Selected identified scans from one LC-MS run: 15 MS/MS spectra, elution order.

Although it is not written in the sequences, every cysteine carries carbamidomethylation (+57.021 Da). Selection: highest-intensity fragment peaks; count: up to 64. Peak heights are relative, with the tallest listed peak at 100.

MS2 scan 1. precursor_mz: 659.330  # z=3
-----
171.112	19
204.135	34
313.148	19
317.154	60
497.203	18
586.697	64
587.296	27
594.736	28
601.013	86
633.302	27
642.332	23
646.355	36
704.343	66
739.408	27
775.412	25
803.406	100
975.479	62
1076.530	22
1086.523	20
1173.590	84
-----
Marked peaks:
  204.135 y(2) +GK
  646.355 y(6)
  975.479 y(10)
  1076.530 y(11) +T
  1173.590 y(12) +P
  587.296 y(12)++
  633.302 b(6)
  317.154 b(6)++
  704.343 b(7) +A
  803.406 b(8) +V
  739.408 b(8)-CH4SO
  775.412 a(8)
  171.112 int AV
  313.148 int PTGG
Rank 1: KSGVNM[Oxidation]AVPTGGSQSNIQGK
Match confidence: 0.90
Share of listed intensity explained: 72%
Protein's organism: Chlamydomonas reinhardtii

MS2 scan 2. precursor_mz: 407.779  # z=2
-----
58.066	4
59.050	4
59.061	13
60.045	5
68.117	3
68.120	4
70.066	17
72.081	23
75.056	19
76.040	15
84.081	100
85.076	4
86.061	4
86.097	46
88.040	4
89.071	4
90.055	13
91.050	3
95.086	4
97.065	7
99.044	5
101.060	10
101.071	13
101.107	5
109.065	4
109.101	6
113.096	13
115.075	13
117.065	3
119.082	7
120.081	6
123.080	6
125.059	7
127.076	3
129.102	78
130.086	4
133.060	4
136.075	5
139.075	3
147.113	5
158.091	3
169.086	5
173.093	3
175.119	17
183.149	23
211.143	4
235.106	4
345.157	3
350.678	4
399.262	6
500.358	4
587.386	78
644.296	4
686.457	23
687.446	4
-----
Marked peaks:
  175.119 y(1) +R
  500.358 y(4) +VLL
  587.386 y(5) +S
  686.457 y(6) +V
  158.091 y(1)-NH3
  211.143 b(2)-NH3
  101.107 a(1)
  399.262 precursor-NH3++
  60.045 immonium S
  72.081 immonium V
  84.081 immonium K-NH3
  86.097 immonium L/I
Rank 1: KVSVLLR
Match confidence: 0.95
Share of listed intensity explained: 46%
Protein's organism: Chlamydomonas reinhardtii

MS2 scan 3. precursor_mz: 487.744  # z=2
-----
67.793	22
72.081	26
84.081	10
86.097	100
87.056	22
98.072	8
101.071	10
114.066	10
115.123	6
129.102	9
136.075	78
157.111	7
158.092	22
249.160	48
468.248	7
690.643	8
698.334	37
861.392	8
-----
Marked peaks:
  468.248 y(4)
  698.334 y(6) +TE
  861.392 y(7) +Y
  129.102 y(1)-H2O
  249.160 a(2)
  84.081 immonium K-NH3
  86.097 immonium L/I
  136.075 immonium Y
Rank 1: LYTESSFK
Match confidence: 0.90
Share of listed intensity explained: 68%
Protein's organism: Chlamydomonas reinhardtii

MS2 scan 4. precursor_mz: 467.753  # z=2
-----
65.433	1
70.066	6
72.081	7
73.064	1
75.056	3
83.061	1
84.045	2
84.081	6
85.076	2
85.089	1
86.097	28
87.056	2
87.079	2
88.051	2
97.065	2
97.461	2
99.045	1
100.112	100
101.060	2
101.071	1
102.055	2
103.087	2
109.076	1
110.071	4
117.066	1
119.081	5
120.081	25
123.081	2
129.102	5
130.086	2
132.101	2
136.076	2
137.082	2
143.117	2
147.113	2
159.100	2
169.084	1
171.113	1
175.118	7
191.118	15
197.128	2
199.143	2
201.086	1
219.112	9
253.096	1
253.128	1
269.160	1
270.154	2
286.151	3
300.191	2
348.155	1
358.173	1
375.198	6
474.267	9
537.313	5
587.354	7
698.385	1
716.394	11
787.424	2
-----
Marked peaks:
  175.118 y(1) +R
  375.198 y(3) +AE
  474.267 y(4) +V
  587.354 y(5) +L
  716.394 y(6) +E
  787.424 y(7) +A
  219.112 b(2) +FA
  348.155 b(3) +E
  286.151 y(2)-H2O
  358.173 y(3)-NH3
  698.385 y(6)-H2O
  191.118 a(2)
  143.117 int VA-CO
  171.113 int VA
  201.086 int AE
  72.081 immonium V
  84.045 immonium E-H2O
  86.097 immonium L/I
  102.055 immonium E
  120.081 immonium F
Rank 1: FAELVAER
Match confidence: 0.99
Share of listed intensity explained: 43%
Protein's organism: Chlamydomonas reinhardtii

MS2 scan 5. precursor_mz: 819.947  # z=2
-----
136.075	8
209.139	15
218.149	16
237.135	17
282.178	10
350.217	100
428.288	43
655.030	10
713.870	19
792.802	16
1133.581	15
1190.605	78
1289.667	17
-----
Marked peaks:
  218.149 y(2) +AK
  428.288 y(4) +PI
  1133.581 y(11)
  1190.605 y(12) +G
  1289.667 y(13) +V
  713.870 y(14)++ +H
  350.217 b(3) +IVH
  209.139 int VH-CO
  237.135 int VH
  282.178 int PIA
  136.075 immonium Y
Rank 1: IVHVGPSDAATYPIAK
Match confidence: 0.90
Share of listed intensity explained: 93%
Protein's organism: Chlamydomonas reinhardtii

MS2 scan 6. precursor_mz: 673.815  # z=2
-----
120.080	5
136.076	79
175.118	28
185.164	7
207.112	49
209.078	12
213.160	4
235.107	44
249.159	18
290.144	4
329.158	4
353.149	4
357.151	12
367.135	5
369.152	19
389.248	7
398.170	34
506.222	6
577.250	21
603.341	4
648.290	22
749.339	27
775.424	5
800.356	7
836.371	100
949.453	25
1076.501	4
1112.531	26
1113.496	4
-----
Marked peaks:
  175.118 y(1) +R
  290.144 y(2) +D
  506.222 y(4) +SE
  577.250 y(5) +A
  648.290 y(6) +A
  749.339 y(7) +T
  836.371 y(8) +S
  949.453 y(9) +L
  1112.531 y(10) +Y
  235.107 b(2) +SF
  398.170 b(3) +Y
  207.112 a(2)
  120.080 immonium F
  136.076 immonium Y
Rank 1: SFYLSTAASEDR
Match confidence: 0.99
Share of listed intensity explained: 80%
Protein's organism: Chlamydomonas reinhardtii

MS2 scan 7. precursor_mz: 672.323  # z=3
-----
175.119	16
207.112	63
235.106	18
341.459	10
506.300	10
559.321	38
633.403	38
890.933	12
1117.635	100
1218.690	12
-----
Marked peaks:
  175.119 y(1) +R
  633.403 y(5)
  1117.635 y(10)
  559.321 y(10)++
  1218.690 y(11) +T
  890.933 y(16)++
  235.106 b(2) +YA
  207.112 a(2)
Rank 1: YAGDNM[Oxidation]ETPSGDKFVVLR
Match confidence: 0.90
Share of listed intensity explained: 94%
Protein's organism: Chlamydomonas reinhardtii

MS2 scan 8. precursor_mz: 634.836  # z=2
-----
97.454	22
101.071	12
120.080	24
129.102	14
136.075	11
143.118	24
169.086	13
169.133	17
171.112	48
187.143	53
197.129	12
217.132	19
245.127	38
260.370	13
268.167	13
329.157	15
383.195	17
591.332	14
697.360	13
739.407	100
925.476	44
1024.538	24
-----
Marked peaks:
  739.407 y(6)
  925.476 y(8) +AD
  1024.538 y(9) +V
  245.127 b(2) +FP
  217.132 a(2)
  143.118 int VA-CO
  169.133 int PV-CO
  171.112 int VA
  197.129 int PV
  268.167 int PVA
  383.195 int PVAD
  101.071 immonium Q
  120.080 immonium F
Rank 1: FPVADPELQPR
Match confidence: 0.90
Share of listed intensity explained: 70%
Protein's organism: Chlamydomonas reinhardtii

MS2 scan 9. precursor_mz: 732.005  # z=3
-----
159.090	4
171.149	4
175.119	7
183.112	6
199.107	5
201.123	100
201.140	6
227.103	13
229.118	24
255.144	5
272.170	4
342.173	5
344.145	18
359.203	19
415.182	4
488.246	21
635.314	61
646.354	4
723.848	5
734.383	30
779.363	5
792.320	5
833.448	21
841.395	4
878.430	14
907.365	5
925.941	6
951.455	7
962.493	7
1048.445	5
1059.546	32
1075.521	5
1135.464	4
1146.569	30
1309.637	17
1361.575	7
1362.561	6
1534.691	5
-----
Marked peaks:
  175.119 y(1) +R
  272.170 y(2) +P
  359.203 y(3) +S
  488.246 y(4) +E
  635.314 y(5) +F
  734.383 y(6) +V
  833.448 y(7) +V
  962.493 y(8) +E
  1059.546 y(9) +P
  1146.569 y(10) +S
  1309.637 y(11) +Y
  723.848 y(12)++ +H
  925.941 y(16)++
  229.118 b(2) +DL
  344.145 b(3) +D
  415.182 b(4) +A
  1048.445 b(9)
  1135.464 b(10) +S
  1361.575 b(12) +PE
  255.144 y(2)-NH3
  342.173 y(3)-NH3
  201.123 a(2)
  199.107 int PE-CO
  227.103 int PE
Rank 1: DLDAVM[Oxidation]SHYSPEVVFESPR
Match confidence: 0.90
Share of listed intensity explained: 85%
Protein's organism: Chlamydomonas reinhardtii

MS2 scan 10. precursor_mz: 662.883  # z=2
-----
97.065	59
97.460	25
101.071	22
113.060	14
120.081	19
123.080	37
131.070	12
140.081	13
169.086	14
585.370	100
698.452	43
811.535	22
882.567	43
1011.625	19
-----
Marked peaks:
  585.370 y(5)
  698.452 y(6) +I
  811.535 y(7) +L
  882.567 y(8) +A
  1011.625 y(9) +E
  101.071 a(2)
Rank 1: AGGQEALIPLLSR
Match confidence: 0.90
Share of listed intensity explained: 57%
Protein's organism: Chlamydomonas reinhardtii

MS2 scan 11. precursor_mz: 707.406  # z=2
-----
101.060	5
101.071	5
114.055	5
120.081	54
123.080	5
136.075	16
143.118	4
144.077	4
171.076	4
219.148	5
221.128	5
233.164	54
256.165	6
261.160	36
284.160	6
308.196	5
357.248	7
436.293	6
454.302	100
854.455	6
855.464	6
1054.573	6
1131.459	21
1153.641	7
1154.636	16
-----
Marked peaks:
  357.248 y(3) +PLK
  454.302 y(4) +P
  854.455 y(8)
  1054.573 y(10) +SI
  1153.641 y(11) +V
  261.160 b(2) +FI
  436.293 y(4)-H2O
  233.164 a(2)
  308.196 int PPL
  120.081 immonium F
  855.464 y(8) M+1
Rank 1: FIVSIDDAVPPLK
Match confidence: 0.90
Share of listed intensity explained: 73%
Protein's organism: Chlamydomonas reinhardtii

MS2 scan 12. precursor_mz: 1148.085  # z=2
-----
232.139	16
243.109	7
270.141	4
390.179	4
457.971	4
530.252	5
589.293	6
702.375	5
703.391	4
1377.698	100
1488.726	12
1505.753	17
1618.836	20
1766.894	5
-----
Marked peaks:
  232.139 y(2) +GR
  589.293 y(5) +ELD
  702.375 y(6) +I
  1377.698 y(12)
  1505.753 y(13) +Q
  1618.836 y(14) +L
  530.252 b(5)
  1488.726 y(13)-NH3
  270.141 b(3)-H2O
  243.109 int NQ
  390.179 int NQF
Rank 1: SSINQFLQPSQYTVIELDGR
Match confidence: 0.90
Share of listed intensity explained: 94%
Protein's organism: Chlamydomonas reinhardtii

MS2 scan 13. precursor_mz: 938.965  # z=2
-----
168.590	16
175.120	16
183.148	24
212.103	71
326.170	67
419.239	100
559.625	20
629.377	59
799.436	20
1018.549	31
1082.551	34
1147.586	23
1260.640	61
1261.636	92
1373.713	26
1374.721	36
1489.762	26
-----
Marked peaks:
  175.120 y(1) +R
  419.239 y(3) +PF
  629.377 y(5) +PL
  212.103 b(3) +GGP
  1260.640 y(11)-CH4SO
  1373.713 y(12)-CH4SO
  326.170 int PLD
  1261.636 y(11)-CH4SO M+1
  1374.721 y(12)-CH4SO M+1
Rank 1: GGPLDLNEAFSM[Oxidation]PLPFR
Match confidence: 0.90
Share of listed intensity explained: 73%
Protein's organism: Chlamydomonas reinhardtii

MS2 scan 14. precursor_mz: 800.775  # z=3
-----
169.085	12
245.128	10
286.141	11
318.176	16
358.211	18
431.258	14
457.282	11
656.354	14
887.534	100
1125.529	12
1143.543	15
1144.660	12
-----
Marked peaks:
  318.176 y(3) +GNK
  431.258 y(4) +L
  887.534 y(8)
  1144.660 y(11) +GTV
  656.354 b(6)
  1143.543 b(11)
  1125.529 b(11)-H2O
  245.128 int PF
  358.211 int PFL
Rank 1: KELDGLLGDDSLGTVPFLVLGNK
Match confidence: 0.90
Share of listed intensity explained: 86%
Protein's organism: Chlamydomonas reinhardtii

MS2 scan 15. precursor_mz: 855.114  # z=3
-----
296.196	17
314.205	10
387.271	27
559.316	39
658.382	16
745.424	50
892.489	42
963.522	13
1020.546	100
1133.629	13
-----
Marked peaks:
  387.271 y(3) +VLR
  559.316 y(5) +GD
  658.382 y(6) +V
  745.424 y(7) +S
  892.489 y(8) +F
  963.522 y(9) +A
  1020.546 y(10) +G
  1133.629 y(11) +L
  314.205 b(3) +ILS
  296.196 b(3)-H2O
Rank 1: ILSVPVLDDEGEYLGAFSVGDVLR
Match confidence: 0.90
Share of listed intensity explained: 100%

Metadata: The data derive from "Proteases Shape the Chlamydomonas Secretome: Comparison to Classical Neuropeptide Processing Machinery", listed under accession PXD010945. Sample origin: Chlamydomonas reinhardtii. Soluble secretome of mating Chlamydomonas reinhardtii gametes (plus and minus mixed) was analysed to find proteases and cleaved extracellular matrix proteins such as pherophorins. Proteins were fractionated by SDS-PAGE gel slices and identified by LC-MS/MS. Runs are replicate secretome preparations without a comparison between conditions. Recorded for this sample: material: soluble secretome of mating gametes; extract: SDS-PAGE gel slice, tryptic digest. Protein digestion was performed with trypsin. Mass spectrometer: Orbitrap Fusion.